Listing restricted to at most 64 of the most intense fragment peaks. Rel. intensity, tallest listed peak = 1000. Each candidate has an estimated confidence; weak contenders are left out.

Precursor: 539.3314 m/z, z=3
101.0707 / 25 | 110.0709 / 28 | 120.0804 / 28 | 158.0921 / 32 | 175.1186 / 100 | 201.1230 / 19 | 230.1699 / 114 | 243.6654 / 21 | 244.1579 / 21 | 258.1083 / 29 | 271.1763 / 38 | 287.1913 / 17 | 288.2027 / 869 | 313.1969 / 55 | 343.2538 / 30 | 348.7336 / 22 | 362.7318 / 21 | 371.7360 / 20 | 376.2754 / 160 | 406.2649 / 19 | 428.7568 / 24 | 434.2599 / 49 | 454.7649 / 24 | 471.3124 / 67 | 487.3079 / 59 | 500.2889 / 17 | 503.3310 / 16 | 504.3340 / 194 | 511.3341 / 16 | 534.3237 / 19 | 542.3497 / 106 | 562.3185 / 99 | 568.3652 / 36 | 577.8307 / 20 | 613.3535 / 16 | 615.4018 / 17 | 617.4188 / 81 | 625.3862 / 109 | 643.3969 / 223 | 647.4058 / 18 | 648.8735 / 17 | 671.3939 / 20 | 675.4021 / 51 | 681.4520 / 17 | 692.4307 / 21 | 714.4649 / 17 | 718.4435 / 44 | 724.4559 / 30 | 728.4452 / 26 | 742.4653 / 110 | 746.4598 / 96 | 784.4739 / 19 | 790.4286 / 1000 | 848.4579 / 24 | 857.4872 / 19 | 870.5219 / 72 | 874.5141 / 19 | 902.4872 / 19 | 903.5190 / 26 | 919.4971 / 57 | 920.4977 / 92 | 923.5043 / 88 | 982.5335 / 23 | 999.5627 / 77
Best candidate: [TMT6plex]-LQATVQELQK[TMT6plex] (confidence 0.99)
PTMs: a TMT 6/10/11-plex tag on the N-terminus and a TMT 6/10/11-plex tag on K10 | Precursor error: +0.8 ppm | Intensity explained: 35% | Backbone bonds with an ion: 9 of 9 | Protein match: Coronin (CORO1A, A0ABI7ZW80) | Location: 453-462 | Taxon: Felis catus | Neutral mass: 1614.972 Da
Fragment ions:
643.40  b4
504.33  y2
376.28  y1
230.17  intact tag
742.47  b5
625.39  b4-18
542.35  b3
746.46  y4
617.42  y3
999.56  b7
870.52  b6
471.31  b2
487.31  y2-17
343.25  b1
724.46  b5-18
728.45  y4-18
101.07  immonium Q
428.76  y5-18(2+)
982.53  b7-17
244.16  y2-17(2+)
857.49  y5-17
874.51  y5
615.40  a4

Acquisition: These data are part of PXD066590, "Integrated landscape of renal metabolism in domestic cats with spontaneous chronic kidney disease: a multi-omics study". Taxonomy: Felis catus. The sample: material: kidney medulla. For digestion, trypsin was used. The peptides were measured on Orbitrap Fusion Lumos.